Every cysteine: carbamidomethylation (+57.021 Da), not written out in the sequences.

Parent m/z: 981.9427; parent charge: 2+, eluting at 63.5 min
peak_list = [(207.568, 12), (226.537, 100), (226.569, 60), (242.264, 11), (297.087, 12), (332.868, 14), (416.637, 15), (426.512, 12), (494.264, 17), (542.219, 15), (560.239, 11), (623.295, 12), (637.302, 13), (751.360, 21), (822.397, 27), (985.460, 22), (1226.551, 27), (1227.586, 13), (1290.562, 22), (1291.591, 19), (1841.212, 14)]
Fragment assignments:
494.264 → y(4)
623.295 → y(5)
751.360 → y(7)
822.397 → y(8)
985.460 → y(9)
1290.562 → y(12)
542.219 → b(7)-H2O
ID: DGAGSATLSM[Oxidation]AYAGAEFAEK (0.90)
Mods: oxidation on M10
Elemental formula: C83H127N21O32S
Intensity explained: 29%
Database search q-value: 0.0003
Protein: Malate dehydrogenase (FOMPIDRAFT_1024432, S8FKK1)
Neutral mass: 1961.871 Da
Order not fixed by the main ion series: D1-L8, S9-A11, G14-A15, F17-K20

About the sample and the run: The sample originates from Fomitopsis pinicola. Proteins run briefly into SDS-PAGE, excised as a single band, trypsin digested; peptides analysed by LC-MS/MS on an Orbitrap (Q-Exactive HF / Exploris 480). The digest was prepared with trypsin. Instrument of acquisition: Orbitrap Exploris 480.